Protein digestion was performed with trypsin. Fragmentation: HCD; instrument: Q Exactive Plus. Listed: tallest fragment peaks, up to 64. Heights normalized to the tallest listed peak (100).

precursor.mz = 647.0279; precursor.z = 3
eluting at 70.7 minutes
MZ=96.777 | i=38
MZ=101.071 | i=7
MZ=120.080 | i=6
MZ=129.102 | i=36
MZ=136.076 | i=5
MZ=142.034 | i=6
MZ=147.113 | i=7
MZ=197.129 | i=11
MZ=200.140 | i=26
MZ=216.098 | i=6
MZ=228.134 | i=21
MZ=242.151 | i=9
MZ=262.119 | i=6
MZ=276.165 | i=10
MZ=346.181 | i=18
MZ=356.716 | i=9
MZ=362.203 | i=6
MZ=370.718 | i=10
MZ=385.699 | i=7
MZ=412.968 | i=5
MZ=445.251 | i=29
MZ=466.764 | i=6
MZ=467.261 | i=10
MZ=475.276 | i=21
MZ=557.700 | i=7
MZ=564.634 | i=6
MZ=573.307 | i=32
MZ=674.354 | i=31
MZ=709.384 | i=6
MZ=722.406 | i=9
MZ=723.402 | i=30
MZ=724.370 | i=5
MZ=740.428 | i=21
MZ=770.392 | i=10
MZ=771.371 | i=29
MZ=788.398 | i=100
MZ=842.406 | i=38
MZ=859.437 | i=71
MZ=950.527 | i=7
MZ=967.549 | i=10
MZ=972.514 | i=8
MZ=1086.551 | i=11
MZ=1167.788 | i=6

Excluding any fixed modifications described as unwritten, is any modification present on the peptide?
None to report.

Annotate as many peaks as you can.
788.398 y7
859.437 y8
842.406 y8-NH3
573.307 y5
674.354 y6
723.402 b6-NH3
771.371 y7-NH3
445.251 y4
200.140 internal LN-CO
228.134 internal LN
475.276 b8-H2O++
740.428 b6
346.181 y3
1086.551 y10
967.549 b8
370.718 b6++
770.392 y7-H2O
722.406 b6-H2O
242.151 b2
972.514 y9
950.527 b8-NH3
385.699 y7-H2O++
101.071 a1
362.203 b6-NH3++
216.098 internal NT

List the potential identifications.
QLKEQLLNIANTQVNGR
How sure: very high, 99%